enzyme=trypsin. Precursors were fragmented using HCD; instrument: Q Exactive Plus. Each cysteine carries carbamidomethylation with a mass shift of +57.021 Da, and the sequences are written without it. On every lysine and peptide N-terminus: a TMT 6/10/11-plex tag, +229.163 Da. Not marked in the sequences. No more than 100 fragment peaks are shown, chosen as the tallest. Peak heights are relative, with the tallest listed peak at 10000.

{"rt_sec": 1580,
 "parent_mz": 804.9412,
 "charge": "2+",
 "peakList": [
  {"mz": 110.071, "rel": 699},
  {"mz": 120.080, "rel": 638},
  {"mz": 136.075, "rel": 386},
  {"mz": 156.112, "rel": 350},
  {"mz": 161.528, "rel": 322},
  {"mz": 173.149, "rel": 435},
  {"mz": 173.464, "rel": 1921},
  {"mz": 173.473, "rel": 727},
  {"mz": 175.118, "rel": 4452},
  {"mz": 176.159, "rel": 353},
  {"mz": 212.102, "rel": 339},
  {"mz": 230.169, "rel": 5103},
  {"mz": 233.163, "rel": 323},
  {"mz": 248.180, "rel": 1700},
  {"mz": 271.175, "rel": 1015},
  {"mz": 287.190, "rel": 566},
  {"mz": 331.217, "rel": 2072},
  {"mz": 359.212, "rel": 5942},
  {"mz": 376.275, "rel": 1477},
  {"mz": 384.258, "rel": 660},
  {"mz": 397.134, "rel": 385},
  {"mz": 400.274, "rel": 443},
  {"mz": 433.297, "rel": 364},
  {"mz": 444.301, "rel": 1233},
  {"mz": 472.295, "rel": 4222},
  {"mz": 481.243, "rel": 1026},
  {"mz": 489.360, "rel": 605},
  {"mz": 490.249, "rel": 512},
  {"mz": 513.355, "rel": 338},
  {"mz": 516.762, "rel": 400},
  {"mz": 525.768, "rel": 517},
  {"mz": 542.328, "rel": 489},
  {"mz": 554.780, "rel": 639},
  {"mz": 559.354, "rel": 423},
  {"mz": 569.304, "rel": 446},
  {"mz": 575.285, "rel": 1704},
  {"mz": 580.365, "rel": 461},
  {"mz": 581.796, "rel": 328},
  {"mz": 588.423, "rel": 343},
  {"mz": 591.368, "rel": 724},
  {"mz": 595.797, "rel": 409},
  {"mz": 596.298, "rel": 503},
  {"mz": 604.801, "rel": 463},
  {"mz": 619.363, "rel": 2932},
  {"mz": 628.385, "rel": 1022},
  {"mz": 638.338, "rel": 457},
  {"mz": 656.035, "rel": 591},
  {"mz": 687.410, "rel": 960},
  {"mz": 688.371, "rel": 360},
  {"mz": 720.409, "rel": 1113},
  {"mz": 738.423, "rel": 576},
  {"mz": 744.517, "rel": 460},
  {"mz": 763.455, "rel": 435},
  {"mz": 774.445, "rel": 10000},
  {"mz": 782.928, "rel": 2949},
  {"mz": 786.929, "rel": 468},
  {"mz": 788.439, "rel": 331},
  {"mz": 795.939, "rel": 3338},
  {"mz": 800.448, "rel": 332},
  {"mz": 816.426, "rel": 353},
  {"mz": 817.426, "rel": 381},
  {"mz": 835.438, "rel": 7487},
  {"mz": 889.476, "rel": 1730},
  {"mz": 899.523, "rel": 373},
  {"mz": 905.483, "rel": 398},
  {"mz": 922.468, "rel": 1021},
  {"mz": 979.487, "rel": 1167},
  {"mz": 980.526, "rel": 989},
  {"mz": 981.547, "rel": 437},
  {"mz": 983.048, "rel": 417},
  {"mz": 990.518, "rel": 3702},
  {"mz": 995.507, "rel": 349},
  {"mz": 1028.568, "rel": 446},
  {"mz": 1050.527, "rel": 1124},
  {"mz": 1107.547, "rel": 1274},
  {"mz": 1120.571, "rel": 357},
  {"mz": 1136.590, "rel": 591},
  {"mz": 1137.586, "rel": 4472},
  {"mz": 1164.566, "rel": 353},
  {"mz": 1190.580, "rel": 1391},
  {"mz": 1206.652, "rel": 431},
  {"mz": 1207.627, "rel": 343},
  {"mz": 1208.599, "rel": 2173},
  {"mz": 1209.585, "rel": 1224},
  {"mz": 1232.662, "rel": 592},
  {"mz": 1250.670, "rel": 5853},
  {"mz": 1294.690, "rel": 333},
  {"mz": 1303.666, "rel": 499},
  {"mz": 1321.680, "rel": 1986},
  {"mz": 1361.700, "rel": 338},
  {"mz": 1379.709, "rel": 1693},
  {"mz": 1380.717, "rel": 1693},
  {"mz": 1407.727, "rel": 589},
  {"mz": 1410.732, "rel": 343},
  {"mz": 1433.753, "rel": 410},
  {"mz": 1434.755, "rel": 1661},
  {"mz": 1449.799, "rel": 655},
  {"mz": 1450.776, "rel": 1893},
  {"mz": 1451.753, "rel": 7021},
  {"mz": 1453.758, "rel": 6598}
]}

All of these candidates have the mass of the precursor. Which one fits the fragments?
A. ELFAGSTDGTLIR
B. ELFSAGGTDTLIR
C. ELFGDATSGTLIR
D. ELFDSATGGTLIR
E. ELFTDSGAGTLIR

The answer is E.

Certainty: firm
Peak labels: 120.080 imm(F); 175.118 y1; 230.169 tag ion; 271.175 y2-NH3; 331.217 a1; 359.212 b1; 384.258 y3-NH3; 444.301 a2; 472.295 b2; 542.328 y5-NH3; 559.354 y5; 591.368 a3; 619.363 b3; 687.410 y7; 720.409 b4; 774.445 y8; 795.939 parent-H2O++; 817.426 b5-H2O; 835.438 b5; 889.476 y9; 922.468 b6; 979.487 b7; 990.518 y10; 1050.527 b8; 1107.547 b9; 1137.586 y11; 1190.580 b10-H2O; 1208.599 b10; 1232.662 y12-H2O; 1250.670 y12; 1303.666 b11-H2O; 1321.680 b11; 1434.755 b12